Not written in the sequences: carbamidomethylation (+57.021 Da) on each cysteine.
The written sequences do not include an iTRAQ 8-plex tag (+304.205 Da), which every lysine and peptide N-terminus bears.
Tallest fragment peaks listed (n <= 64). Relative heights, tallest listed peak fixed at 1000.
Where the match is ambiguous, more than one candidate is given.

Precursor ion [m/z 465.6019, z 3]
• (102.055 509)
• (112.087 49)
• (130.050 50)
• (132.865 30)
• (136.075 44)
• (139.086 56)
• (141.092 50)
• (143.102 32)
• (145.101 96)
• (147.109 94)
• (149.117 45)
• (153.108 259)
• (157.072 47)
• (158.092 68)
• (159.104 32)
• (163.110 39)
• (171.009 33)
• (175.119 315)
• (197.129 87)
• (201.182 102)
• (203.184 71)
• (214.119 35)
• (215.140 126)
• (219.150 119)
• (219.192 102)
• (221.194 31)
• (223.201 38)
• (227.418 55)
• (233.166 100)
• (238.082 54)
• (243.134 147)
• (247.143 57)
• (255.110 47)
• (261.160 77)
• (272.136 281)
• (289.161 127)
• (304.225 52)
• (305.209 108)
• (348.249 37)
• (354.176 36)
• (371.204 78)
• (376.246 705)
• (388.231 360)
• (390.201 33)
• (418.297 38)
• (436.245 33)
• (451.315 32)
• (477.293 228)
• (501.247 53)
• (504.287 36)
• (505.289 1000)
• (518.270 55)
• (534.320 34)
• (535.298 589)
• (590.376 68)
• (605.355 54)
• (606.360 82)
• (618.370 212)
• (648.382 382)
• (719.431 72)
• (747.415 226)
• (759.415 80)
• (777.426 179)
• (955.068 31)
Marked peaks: {"175.119": "y1 +R", "289.161": "y2 +N", "388.231": "y3 +V", "535.298": "y4 +F", "648.382": "y5 +L", "777.426": "y6 +E", "376.246": "b1 +A", "505.289": "b2 +E", "618.370": "b3 +I", "747.415": "b4 +E", "158.092": "y1-NH3", "272.136": "y2-NH3", "371.204": "y3-NH3", "518.270": "y4-NH3", "759.415": "y6-H2O", "348.249": "a1", "477.293": "a2", "590.376": "a3", "214.119": "internal VN", "215.140": "internal EI-CO", "219.150": "internal FV-CO", "233.166": "internal LF-CO", "243.134": "internal EI", "247.143": "internal FV", "261.160": "internal LF", "390.201": "internal ELF", "102.055": "immonium E", "112.087": "immonium R-NH3"}
Best hit: AEIELFVNR, high
Chemical formula: C56[13C]7H103N16[15N]O18; Precursor error: -2.4 ppm; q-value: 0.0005; Residues the ladder does not order: none

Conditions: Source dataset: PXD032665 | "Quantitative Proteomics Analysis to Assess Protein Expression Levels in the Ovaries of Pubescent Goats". Sample: Capra hircus. Experimental condition: strain: Anhui white goat; material: ovary; itraq mix: prepubertal and pubertal ovaries. Digestion of the proteins employed trypsin. What were the spectra measured on? Q Exactive HF.